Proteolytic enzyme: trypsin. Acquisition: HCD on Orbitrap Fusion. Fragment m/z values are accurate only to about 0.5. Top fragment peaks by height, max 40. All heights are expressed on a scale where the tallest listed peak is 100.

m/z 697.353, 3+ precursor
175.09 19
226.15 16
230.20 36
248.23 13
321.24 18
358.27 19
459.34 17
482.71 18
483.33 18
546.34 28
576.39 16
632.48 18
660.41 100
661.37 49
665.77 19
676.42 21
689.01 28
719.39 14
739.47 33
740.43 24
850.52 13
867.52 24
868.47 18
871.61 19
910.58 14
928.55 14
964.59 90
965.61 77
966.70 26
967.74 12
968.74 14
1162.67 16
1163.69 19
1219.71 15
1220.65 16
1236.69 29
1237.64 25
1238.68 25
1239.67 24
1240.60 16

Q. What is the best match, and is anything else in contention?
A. [TMT6plex]-QTSNPNGPTPQYQTTAR
Estimated confidence: very strong, 99%

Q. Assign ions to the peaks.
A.
  175.09 y1
  230.20 b2^2
  358.27 b1
  459.34 b2
  482.71 y8^2
  546.34 b3
  576.39 y5
  660.41 b4
  661.37 b4 13C
  676.42 b11^2
  739.47 y6
  850.52 y7-NH3
  867.52 y7
  871.61 b6
  910.58 b7-H2O
  928.55 b7
  964.59 y8
  1162.67 y10
  1219.71 y11